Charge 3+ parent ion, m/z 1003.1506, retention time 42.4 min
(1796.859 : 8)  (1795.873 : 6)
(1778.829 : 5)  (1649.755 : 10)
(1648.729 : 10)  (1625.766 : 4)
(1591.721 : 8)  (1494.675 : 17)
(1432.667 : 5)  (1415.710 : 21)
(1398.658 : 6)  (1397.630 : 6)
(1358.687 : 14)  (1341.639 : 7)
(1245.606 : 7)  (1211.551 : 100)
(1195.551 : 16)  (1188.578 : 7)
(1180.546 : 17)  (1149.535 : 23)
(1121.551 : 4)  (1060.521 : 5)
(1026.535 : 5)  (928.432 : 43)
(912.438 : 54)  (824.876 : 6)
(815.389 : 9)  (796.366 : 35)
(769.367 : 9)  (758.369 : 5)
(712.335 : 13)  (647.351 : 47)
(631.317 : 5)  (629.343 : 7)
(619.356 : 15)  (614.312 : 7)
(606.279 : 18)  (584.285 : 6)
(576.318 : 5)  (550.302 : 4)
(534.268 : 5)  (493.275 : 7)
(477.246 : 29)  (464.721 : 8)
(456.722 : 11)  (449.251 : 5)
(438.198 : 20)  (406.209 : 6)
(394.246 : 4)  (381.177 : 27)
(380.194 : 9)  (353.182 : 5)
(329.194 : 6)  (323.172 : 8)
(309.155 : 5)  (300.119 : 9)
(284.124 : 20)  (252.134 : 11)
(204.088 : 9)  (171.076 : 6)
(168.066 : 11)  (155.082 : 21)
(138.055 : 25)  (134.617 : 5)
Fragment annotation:
m/z 329.194: y3 +GPR
m/z 928.432: y10
m/z 464.721: y10 2+
m/z 1211.551: y13 +PGE
m/z 606.279: y13 2+
m/z 1397.630: y15 +GE
m/z 1494.675: y16 +P
m/z 1591.721: y17 +P
m/z 796.366: y17 2+
m/z 1648.729: y18 +G
m/z 824.876: y18 2+
m/z 1180.546: y25 2+
m/z 1341.639: y29 2+
m/z 576.318: b7
m/z 647.351: b8 +A
m/z 1026.535: b12
m/z 1358.687: b15 +GFQ
m/z 1415.710: b16 +G
m/z 1795.873: b20
m/z 629.343: b8-H2O
m/z 619.356: a8
m/z 155.082: int. PG
m/z 252.134: int. PGP
m/z 284.124: int. PGE
m/z 309.155: int. GPPG
m/z 323.172: int. PPGA
m/z 380.194: int. PGPQ
m/z 381.177: int. PPGE
m/z 406.209: int. PGPPG
m/z 438.198: int. PGEPG
m/z 477.246: int. PGPPGA
m/z 584.285: int. PGPQGF
Proposed peptide: GLPGPPGAPGPQGFQGPPGEPGEPGGSGPM(ox)GPR via the M+1 peak (very likely, 90%)
Elemental formula: C131H196N38O42S | Monoisotopic mass: 3005.4090 Da | Intensity explained: 65% | Bonds covered: 11 of 32 | Observed mass: 3006.430 Da (M+1 peak)

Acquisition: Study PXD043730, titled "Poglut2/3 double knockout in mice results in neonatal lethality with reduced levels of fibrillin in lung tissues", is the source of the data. In terms of species, the sample is from Mus musculus. Conditioned serum-free medium (acetone precipitated) or decellularized ECM (urea scraped); reduced with TCEP, alkylated with iodoacetamide, trypsin digested, C18 ZipTip desalted; nanoLC C18 90 min gradient, Q Exactive Plus, positive mode, top-10 HCD DDA. Protein cleavage by trypsin. MS2 fragmentation method: HCD.